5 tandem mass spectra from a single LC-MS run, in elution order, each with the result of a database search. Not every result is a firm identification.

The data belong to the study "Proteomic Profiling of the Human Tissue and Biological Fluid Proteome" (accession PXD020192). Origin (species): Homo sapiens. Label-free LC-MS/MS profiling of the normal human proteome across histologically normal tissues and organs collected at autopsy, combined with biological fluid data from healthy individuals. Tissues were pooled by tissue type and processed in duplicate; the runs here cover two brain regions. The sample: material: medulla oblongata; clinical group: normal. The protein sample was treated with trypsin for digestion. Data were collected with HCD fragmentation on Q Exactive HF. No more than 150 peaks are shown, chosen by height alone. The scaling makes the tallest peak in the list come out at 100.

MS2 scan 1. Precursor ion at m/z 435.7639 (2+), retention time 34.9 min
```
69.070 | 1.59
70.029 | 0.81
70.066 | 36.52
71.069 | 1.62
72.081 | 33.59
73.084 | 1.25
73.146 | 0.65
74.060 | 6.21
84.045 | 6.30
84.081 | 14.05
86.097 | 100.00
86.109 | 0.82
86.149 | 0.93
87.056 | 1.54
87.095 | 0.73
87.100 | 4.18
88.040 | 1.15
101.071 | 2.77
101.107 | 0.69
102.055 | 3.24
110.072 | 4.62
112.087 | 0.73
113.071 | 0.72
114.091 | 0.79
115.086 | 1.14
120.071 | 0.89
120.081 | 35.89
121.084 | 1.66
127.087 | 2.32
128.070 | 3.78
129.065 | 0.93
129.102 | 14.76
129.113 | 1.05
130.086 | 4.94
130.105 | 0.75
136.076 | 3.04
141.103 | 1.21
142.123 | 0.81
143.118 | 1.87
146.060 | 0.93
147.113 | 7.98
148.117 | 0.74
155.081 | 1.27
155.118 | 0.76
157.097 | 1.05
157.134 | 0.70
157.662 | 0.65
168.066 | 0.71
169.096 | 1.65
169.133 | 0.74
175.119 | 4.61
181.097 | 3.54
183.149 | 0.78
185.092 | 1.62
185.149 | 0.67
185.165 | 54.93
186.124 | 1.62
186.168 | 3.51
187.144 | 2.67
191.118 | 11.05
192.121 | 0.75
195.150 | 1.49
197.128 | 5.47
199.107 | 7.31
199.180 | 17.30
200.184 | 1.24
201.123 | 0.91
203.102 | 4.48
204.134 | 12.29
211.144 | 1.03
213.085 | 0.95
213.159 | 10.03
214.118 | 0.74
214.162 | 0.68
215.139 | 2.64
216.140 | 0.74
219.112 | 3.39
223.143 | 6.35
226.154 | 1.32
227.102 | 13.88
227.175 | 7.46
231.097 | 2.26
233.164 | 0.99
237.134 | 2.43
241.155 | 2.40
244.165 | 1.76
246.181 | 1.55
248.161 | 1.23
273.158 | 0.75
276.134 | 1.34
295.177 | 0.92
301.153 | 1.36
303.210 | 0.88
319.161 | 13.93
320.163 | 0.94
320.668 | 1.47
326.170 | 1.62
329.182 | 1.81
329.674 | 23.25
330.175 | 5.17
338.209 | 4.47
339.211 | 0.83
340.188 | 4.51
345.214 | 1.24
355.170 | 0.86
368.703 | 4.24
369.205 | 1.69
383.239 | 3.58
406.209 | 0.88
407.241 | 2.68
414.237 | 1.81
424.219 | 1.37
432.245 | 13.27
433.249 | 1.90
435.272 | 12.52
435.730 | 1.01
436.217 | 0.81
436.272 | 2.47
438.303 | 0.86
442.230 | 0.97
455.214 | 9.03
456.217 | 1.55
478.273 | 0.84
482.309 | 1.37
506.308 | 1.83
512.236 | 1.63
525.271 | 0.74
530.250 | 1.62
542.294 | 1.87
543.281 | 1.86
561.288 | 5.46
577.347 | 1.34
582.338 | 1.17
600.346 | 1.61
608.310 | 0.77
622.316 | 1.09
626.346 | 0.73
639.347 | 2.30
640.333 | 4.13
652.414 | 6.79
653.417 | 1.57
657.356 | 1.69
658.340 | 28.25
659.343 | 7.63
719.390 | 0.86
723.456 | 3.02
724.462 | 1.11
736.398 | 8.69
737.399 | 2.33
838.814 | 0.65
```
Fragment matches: y1 +K 147.113 | y2 +V 246.181 | y3 +H 383.239 | y4 +V 482.309 | y6 +GL 652.414 | y7 +A 723.456 | b2 +FA 219.112 | b3 +G 276.134 | y1-H2O 129.102 | y1-NH3 130.086 | a2 191.118 | GLVH internal 407.241 | imm. V 72.081 | imm. K-NH3 84.081 | imm. L/I 86.097 | imm. K 101.107 | imm. H 110.072 | imm. F 120.081 | imm. V M+1 73.084 | imm. F M+1 121.084 | y1-H2O M+1 130.105 | y1 M+1 148.117 | a2 M+1 192.121 | y6 M+1 653.417 | y7 M+1 724.462
Call: FAGLVHVK
Probability: 85%
Chemical formula: C42H67N11O9; Mass error: +1.1 ppm; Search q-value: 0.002; Measured neutral mass: 869.513 Da

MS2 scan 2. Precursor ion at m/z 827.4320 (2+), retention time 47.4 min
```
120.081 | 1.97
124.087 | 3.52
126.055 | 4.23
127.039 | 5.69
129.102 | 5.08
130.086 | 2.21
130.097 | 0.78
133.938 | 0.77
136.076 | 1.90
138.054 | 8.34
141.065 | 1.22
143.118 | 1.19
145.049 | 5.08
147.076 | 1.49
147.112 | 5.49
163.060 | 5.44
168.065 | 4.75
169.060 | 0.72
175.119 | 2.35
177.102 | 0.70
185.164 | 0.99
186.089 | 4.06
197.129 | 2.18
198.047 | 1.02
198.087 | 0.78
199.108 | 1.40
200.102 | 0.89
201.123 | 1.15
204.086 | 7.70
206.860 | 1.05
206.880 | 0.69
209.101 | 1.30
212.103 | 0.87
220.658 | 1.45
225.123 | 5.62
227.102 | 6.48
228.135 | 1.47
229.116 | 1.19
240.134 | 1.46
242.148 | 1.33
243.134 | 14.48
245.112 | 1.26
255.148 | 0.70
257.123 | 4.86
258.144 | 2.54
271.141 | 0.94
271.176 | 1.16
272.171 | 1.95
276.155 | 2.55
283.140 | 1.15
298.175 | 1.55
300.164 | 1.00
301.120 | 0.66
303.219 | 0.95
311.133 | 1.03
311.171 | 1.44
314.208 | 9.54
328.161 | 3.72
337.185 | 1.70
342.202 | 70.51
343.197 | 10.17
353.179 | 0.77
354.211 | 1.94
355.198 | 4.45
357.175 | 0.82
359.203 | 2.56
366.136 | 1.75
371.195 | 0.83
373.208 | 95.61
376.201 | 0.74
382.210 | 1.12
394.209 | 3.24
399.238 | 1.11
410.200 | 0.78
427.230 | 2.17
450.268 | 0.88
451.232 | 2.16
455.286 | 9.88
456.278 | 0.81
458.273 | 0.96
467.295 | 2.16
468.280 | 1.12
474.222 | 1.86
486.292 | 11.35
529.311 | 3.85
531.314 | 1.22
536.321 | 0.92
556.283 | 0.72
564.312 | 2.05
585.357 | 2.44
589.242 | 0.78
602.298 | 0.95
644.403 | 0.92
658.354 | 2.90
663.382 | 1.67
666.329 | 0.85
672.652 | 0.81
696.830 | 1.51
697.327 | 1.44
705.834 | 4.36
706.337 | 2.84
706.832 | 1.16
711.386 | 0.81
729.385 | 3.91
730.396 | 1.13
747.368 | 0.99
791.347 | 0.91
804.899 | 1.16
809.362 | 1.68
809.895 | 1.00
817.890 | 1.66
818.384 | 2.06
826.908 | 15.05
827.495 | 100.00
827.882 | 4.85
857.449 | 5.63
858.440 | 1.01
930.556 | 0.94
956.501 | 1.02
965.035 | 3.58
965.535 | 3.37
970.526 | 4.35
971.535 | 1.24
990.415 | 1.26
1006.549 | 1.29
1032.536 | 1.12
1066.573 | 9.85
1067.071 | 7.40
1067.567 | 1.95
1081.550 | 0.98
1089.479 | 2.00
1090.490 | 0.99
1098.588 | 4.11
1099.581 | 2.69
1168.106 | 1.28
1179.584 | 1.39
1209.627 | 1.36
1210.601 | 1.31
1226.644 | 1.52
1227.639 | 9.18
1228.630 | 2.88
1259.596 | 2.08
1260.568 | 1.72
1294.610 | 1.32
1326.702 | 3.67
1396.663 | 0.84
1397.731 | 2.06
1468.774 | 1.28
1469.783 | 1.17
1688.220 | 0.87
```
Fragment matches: y1 +R 175.119 | y2 +P 272.171 | y3 +S 359.203 | y5 +GL 529.311 | y6 +E 658.354 | y7 +A 729.385 | y8 +Q 857.449 | y9 +L 970.526 | y10 +Q 1098.588 | y11 +Q[+0.9840] 1227.639 | y12 +V 1326.702 | y13 +A 1397.731 | y14 +A 1468.774 | b2 +GQ 186.089 | b3 +A 257.123 | b4 +A 328.161 | b5 +V 427.230 | y2-NH3 255.148 | y7-H2O 711.386 | y10-NH3 1081.550 | y11-H2O 1209.627 | y11-NH3 1210.601 | b2-NH3 169.060 | b4-NH3 311.133 | b5-NH3 410.200 | b7-H2O 666.329 | a4 300.164 | y7 M+1 730.396 | y9 M+1 971.535 | y14 M+1 1469.783
Call: GQAAVQ[+0.9840]QLQAEGLSPR
Probability: 90%
Chemical formula: C69H116N22O25; Mass error: +0.8 ppm; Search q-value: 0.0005; Measured neutral mass: 1652.849 Da

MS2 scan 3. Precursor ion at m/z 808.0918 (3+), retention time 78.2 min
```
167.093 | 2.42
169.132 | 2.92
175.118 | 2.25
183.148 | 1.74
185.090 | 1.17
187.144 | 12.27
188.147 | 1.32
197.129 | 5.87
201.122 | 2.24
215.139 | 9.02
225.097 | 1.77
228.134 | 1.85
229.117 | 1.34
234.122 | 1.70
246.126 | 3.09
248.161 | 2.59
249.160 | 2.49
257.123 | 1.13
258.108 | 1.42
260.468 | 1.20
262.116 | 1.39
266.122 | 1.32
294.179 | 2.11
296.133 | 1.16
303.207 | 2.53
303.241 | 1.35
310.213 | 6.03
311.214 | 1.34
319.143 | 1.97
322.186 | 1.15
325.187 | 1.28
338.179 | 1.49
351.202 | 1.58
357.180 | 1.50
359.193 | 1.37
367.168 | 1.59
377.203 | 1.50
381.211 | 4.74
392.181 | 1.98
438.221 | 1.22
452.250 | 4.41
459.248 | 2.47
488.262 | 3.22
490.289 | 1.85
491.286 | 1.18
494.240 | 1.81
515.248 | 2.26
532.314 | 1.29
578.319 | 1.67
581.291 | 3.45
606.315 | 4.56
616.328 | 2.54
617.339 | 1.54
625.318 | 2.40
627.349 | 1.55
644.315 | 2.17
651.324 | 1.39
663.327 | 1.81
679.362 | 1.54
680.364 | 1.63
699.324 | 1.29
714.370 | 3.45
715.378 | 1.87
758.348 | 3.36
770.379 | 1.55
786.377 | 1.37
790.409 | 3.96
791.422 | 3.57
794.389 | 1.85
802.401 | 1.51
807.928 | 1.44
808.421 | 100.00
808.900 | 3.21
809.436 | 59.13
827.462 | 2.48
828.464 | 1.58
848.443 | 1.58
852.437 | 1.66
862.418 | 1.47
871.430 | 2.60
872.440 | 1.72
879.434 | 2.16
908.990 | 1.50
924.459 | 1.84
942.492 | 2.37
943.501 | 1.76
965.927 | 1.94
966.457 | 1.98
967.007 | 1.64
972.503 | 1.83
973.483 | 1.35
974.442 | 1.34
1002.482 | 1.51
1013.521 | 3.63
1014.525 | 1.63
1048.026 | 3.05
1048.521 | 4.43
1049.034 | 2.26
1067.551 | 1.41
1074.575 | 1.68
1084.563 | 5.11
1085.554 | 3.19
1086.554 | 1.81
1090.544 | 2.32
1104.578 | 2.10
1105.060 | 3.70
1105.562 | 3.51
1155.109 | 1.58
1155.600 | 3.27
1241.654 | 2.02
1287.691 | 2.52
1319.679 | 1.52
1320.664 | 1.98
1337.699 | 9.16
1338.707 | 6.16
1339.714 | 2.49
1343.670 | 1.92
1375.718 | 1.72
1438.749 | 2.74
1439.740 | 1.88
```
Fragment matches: y2 +TK 248.161 | y3 +E 377.203 | y4 +I 490.289 | y5 +H 627.349 | y6 +S 714.370 | y7 +L 827.462 | y8 +D 942.492 | y9 +A 1013.521 | y10 +A 1084.563 | y13 +PGV 1337.699 | y14 +T 1438.749 | y16²⁺ +AH[+57.0215] 852.437 | y17²⁺ +I 908.990 | y19²⁺ +YD 1048.026 | y20²⁺ +L 1104.578 | y21²⁺ +T 1155.109 | b2 +LT 215.139 | b4 +LY 491.286 | b5 +D 606.315 | b18²⁺ 967.007 | y3-H2O 359.193 | y13-H2O 1319.679 | y13-NH3 1320.664 | b2-H2O 197.129 | b3-H2O 310.213 | b9-H2O 1067.551 | a2 187.144 | a5 578.319 | parent-NH3³⁺ 802.401 | GVA internal 228.134 | AAD internal 258.108 | PGVA internal 325.187 | LSH internal 338.179 | VAAD internal 357.180 | LYD internal 392.181 | a2 M+1 188.147 | b3-H2O M+1 311.214 | y6 M+1 715.378 | y7 M+1 828.464 | y8 M+1 943.501 | y9 M+1 1014.525 | y19²⁺ M+1 1048.521 | y13 M+1 1338.707 | y13 M+2 1339.714
Call: LTLYDIAH[+57.0215]TPGVAADLSHIETK
Probability: 75%
Measured neutral mass: 2421.254 Da

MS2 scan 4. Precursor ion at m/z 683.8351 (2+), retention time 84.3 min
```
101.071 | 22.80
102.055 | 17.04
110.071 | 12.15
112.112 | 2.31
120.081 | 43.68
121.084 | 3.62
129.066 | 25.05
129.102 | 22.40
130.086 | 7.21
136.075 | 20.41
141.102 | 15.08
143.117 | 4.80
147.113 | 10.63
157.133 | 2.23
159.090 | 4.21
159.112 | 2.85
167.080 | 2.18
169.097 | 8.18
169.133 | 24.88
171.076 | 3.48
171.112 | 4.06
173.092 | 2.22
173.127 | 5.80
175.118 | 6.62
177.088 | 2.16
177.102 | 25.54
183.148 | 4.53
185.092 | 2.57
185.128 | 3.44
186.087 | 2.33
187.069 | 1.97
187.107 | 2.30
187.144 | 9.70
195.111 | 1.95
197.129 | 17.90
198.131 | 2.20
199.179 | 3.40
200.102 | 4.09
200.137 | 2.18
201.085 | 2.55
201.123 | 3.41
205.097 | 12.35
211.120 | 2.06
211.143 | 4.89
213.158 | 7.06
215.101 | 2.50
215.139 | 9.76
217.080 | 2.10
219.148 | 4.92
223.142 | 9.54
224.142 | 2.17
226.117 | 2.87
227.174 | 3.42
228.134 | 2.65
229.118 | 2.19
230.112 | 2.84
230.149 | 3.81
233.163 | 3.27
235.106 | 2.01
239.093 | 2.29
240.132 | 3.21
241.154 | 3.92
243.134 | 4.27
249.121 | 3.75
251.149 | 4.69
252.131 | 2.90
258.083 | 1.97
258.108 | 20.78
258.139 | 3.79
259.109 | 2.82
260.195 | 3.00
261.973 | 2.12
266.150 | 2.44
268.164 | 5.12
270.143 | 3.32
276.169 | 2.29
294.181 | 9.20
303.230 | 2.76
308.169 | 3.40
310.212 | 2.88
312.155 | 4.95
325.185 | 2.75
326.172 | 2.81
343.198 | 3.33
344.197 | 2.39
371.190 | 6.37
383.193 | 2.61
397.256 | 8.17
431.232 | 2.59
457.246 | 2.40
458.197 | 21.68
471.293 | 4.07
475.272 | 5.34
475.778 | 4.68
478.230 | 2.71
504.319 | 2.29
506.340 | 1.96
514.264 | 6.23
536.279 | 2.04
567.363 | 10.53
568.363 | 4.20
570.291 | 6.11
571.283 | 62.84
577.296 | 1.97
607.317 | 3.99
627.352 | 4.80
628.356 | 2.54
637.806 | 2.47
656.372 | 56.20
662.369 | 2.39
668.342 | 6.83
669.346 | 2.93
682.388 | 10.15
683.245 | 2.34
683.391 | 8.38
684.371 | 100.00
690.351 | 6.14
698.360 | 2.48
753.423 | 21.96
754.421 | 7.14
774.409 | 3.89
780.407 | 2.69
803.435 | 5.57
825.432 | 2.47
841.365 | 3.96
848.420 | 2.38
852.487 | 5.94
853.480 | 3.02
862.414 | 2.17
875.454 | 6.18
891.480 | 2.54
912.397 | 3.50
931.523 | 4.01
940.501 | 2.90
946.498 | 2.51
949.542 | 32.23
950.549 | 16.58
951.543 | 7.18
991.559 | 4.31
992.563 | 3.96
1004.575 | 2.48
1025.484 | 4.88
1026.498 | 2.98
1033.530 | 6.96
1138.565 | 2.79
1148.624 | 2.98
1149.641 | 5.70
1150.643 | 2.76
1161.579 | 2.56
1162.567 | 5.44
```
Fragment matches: y1 +K 147.113 | y2 +F 294.181 | y3 +Y 457.246 | y4 +G 514.264 | y5 +L 627.352 | y6 +F 774.409 | y7 +T 875.454 | y8 +A 946.498 | y9 +S 1033.530 | y10 +E 1162.567 | b2 +GF 205.097 | y1-H2O 129.102 | y1-NH3 130.086 | y2-H2O 276.169 | a2 177.102 | imm. E 102.055 | imm. F 120.081 | imm. Y 136.075 | imm. F M+1 121.084 | y5 M+1 628.356
Call: GFESATFLGYFK
Probability: 95%
Chemical formula: C67H91N13O18; Mass error: -3.6 ppm; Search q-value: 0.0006; Measured neutral mass: 1365.656 Da

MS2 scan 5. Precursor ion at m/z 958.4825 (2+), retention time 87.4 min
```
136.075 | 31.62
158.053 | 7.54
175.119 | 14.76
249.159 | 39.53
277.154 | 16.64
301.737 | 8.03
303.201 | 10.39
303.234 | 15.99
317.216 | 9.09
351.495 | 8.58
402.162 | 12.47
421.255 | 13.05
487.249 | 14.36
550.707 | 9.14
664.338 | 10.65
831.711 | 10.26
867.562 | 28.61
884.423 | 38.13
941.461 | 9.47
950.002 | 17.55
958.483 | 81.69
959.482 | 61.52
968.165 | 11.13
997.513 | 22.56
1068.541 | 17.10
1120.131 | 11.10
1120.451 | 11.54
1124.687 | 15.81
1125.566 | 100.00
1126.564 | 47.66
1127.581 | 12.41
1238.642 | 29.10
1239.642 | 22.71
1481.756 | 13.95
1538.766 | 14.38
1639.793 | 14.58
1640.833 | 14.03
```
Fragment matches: y1 +R 175.119 | y3 +FV 421.255 | y6 +YQD[+57.0215] 884.423 | y7 +L 997.513 | y8 +A 1068.541 | y9 +G 1125.566 | y10 +L 1238.642 | y12 +DQ 1481.756 | y13 +G 1538.766 | y14 +T 1639.793 | b2 +YI 277.154 | a2 249.159 | parent²⁺ 958.483 | TGDQ internal 402.162 | imm. Y 136.075 | y9 M+1 1126.564 | y10 M+1 1239.642
Call: YITGDQLGALYQD[+57.0215]FVR
Probability: 50%
Measured neutral mass: 1914.950 Da